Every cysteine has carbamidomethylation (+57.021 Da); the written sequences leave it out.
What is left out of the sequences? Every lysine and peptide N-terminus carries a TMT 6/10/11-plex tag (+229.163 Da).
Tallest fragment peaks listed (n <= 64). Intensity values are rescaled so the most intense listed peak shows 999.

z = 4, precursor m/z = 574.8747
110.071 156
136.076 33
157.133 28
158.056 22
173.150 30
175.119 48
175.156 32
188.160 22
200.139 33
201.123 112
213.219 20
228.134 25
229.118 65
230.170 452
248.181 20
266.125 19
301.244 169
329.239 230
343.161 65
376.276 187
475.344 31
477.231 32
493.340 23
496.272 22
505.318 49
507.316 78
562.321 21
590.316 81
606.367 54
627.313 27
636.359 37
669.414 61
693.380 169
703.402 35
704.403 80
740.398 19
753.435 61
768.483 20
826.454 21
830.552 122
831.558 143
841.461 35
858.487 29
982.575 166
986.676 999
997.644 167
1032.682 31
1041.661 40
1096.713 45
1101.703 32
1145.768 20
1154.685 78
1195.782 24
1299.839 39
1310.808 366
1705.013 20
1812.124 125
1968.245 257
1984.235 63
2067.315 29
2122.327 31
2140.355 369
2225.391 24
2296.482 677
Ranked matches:
1) VPVKDVVDPGKVK: 99%
Precursor error: -0.2 ppm
Matched intensity: 57%
Backbone bonds with an ion: 7 of 12
Protein: Filamin-C (FLNC, Q14315)
Organism: Homo sapiens
Neutral mass: 2295.470 Da
Stretches of unproven order: P2-D5, P9-K11
Peaks accounted for:
cleaved tag	230.170
a1	301.244
b1	329.239
y1	376.276
y2	475.344
internal-PVKD	669.414
internal-PVKDV	768.483
y5	986.676
b5	997.644
b6	1096.713
y6	1101.703
b7	1195.782
y8	1299.839
b8	1310.808
y12	1968.245
precursor	2296.482

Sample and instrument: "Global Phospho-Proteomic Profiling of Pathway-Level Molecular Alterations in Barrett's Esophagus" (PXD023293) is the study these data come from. The sample was prepared from Homo sapiens. Recorded for this sample: material: esophageal biopsy; multiplexed: Barrett's esophagus, paired adjacent normal and non-Barrett's control biopsies. The peptides come from proteins digested with trypsin. Measured on Q Exactive HF-X. These are deconvoluted peaks, so an ion of higher charge, the precursor included, can appear at its 1+ m/z.